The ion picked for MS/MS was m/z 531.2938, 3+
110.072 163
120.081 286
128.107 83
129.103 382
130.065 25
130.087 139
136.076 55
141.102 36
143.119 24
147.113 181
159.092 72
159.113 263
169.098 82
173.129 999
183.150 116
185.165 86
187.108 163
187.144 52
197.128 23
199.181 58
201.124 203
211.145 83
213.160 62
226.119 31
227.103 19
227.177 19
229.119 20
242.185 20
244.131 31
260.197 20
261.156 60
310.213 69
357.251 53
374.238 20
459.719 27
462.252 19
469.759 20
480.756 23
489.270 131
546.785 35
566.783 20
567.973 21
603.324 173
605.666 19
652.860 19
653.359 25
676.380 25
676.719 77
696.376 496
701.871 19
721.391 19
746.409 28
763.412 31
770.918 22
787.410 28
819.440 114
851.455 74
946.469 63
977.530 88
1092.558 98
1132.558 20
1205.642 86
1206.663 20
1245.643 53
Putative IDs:
1. TVSVLN(+0.98)GGFRNWLK: 0.99
Error: +4.9 ppm
Bonds covered: 7 of 13
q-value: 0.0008
From protein: Thiosulfate sulfurtransferase (Tst, P52196)
Precursor neutral mass: 1590.860 Da
Ions assigned: 173.129 -> a2, 696.376 -> y12²⁺, 129.103 -> y1-H2O, 120.081 -> immonium F, 159.113 -> VS-CO internal, 201.124 -> b2, 147.113 -> y1, 603.324 -> y10²⁺, 187.108 -> VS internal, 130.087 -> y1-NH3, 489.270 -> y8²⁺, 1092.558 -> y9, 977.530 -> y8, 185.165 -> VL-CO internal, 1205.642 -> y10, 169.098 -> VS-H2O internal, 159.092 -> immonium W, 213.160 -> VL internal, 546.785 -> y9²⁺, 653.359 -> y11²⁺ isotope, 480.756 -> y8-NH3²⁺, 229.119 -> LN(+0.98) internal, 242.185 -> y2-H2O, 260.197 -> y2, 652.860 -> y11²⁺

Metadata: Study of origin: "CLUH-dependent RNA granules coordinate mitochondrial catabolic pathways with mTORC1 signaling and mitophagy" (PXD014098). The sample derives from Mus musculus. Recorded for this sample: material: primary hepatocytes; genotype: liver-specific Cluh knockout. Proteolytic enzyme: trypsin. Which instrument and fragmentation? Q Exactive and HCD.